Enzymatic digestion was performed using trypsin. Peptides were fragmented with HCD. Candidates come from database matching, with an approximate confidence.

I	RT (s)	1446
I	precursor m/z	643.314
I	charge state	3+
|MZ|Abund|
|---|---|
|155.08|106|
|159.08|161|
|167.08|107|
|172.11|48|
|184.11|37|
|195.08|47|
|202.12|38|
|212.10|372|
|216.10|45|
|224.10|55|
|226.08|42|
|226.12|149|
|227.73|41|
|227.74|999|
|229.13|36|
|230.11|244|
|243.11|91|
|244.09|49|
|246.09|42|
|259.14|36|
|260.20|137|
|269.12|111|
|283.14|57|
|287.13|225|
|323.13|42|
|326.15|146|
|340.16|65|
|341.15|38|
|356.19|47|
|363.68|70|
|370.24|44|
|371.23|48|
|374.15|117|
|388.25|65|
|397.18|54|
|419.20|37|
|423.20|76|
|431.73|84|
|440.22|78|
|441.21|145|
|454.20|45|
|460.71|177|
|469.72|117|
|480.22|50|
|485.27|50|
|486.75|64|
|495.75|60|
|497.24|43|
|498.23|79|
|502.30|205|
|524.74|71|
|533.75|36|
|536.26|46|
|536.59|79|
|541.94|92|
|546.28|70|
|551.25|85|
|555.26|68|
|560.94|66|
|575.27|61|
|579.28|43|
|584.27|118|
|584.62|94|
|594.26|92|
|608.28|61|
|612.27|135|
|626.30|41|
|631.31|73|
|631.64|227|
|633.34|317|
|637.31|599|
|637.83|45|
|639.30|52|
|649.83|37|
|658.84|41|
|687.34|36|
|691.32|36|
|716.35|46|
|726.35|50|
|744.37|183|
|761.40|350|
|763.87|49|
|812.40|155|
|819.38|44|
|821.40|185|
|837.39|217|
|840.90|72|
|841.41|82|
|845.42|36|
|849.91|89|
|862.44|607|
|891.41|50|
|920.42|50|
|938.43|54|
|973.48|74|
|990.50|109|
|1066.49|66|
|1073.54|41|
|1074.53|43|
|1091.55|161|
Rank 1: ASAGPGGGGPQTQTQMNQLK [0.99]
Calculated monoisotopic mass: 1926.9218 Da
Bond coverage: 15 of 19
Stretches of unproven order: A1-S2, P5-G6, P10-Q11, L19-K20
Peak assignments: 260.20 y2, 388.25 y3, 502.30 y4, 633.34 y5, 761.40 y6, 862.44 y7, 431.73 y7++, 990.50 y8, 495.75 y8++, 1091.55 y9, 546.28 y9++, 658.84 y11++, 687.34 y12++, 744.37 y14++, 821.40 y16++, 849.91 y17++, 159.08 b2, 230.11 b3, 287.13 b4, 441.21 b6, 498.23 b7, 555.26 b8, 612.27 b9, 837.39 b11, 938.43 b12, 1066.49 b13, 370.24 y3-H2O, 371.23 y3-NH3, 485.27 y4-NH3, 845.42 y7-NH3, 973.48 y8-NH3, 486.75 y8-H2O++, 1073.54 y9-H2O, 1074.53 y9-NH3, 649.83 y11-H2O++, 763.87 y15-H2O++, 812.40 y16-H2O++, 840.90 y17-H2O++, 212.10 b3-H2O, 269.12 b4-H2O, 423.20 b6-H2O, 480.22 b7-H2O, 594.26 b9-H2O, 691.32 b10-H2O, 819.38 b11-H2O, 920.42 b12-H2O, 202.12 a3, 259.14 a4, 637.31 p-H2O+++, 155.08 internal-GP, 216.10 internal-SAG, 226.12 internal-PQ, 243.11 internal-NQ, 246.09 internal-MN, 283.14 internal-GPQ, 326.15 internal-PGGGG, 340.16 internal-GGPQ, 356.19 internal-NQL, 374.15 internal-QMN, 841.41 y17-H2O++ isotope